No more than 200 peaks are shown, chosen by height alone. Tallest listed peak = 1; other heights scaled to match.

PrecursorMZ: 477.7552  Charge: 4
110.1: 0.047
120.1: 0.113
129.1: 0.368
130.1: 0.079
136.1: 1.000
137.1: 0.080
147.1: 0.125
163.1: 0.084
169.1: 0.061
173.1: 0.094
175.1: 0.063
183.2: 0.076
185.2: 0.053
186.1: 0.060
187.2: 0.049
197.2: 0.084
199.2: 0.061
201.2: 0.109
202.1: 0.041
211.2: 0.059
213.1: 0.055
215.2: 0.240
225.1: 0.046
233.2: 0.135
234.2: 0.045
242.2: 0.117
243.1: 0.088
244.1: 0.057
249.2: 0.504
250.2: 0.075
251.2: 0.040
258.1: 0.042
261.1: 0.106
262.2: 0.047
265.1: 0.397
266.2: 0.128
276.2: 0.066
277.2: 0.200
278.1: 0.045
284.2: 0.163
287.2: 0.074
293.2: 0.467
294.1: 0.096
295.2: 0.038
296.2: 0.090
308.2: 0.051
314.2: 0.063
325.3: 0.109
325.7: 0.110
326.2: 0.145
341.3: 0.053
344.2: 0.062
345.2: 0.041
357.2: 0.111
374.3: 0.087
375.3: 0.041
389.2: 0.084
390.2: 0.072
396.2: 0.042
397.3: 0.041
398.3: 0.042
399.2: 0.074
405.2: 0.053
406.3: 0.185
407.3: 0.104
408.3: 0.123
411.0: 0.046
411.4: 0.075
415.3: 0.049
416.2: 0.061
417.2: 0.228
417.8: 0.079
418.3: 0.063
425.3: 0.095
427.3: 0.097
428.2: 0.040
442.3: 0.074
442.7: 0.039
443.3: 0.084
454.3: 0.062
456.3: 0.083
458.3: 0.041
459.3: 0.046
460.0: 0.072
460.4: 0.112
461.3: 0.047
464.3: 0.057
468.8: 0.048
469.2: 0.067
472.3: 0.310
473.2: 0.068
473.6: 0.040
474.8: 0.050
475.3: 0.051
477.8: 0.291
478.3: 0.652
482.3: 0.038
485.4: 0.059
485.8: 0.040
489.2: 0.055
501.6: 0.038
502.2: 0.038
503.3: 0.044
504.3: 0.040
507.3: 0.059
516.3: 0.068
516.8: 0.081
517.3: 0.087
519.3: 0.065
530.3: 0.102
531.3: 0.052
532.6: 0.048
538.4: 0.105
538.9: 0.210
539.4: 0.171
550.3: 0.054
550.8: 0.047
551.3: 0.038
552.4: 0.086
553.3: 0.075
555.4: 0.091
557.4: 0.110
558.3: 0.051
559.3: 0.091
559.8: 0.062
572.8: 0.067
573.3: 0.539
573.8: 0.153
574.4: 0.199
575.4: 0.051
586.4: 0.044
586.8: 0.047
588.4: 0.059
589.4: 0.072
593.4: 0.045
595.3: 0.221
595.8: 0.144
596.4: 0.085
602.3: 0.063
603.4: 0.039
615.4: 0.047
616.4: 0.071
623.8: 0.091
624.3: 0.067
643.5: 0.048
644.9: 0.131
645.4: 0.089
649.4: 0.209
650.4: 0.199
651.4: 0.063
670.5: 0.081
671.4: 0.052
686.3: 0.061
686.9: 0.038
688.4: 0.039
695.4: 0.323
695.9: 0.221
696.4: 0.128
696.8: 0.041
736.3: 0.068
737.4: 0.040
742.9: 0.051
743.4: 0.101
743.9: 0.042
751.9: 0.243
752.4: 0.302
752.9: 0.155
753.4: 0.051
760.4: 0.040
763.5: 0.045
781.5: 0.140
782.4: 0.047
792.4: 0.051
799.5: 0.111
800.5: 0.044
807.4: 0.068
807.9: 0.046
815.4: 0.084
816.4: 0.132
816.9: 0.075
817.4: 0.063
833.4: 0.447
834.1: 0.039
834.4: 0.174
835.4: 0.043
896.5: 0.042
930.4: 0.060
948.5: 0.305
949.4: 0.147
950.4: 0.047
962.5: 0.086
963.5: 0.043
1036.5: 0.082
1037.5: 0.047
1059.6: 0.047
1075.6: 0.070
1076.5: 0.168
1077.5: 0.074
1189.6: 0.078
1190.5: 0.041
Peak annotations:
Y immonium 136.1
y5 573.3
a2 249.2
y7 833.4
y1-H2O 129.1
y12(2+) 695.4
y4 472.3
y8 948.5
y13(2+) 752.4
y10(2+) 595.3
b2 277.2
b3 406.3
y9 1076.5
y2 284.2
y8 M+1 949.4
y14(2+) or y7-NH3 816.4
y11(2+) 644.9
y1 147.1
b9(2+) 538.4
y7-H2O 815.4
y10 1189.6
y9 M+1 1077.5
b9 1075.6
y6 736.3
y4 M+1 473.2
b4 519.3
y3 415.3
H immonium 110.1
y10 M+1 1190.5
y6 M+1 737.4
Assignment: IYELTVLKDPYTGMHK
Probability correct: 0.99
Other candidates: none found
Modified residues: none
Matched intensity: 30%
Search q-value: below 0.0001
From protein: CUGBP Elav-like family member 5 (CELF5, Q8N6W0)
Species: Homo sapiens
Precursor neutral mass: 1906.992 Da
Residues whose order the peaks leave open: I1-Y2

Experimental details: Sample: Homo sapiens. Digestion enzyme: trypsin. Mass spectrometer: Orbitrap Fusion Lumos. Fragmentation method: HCD. Fragment tolerance: 0.5 m/z.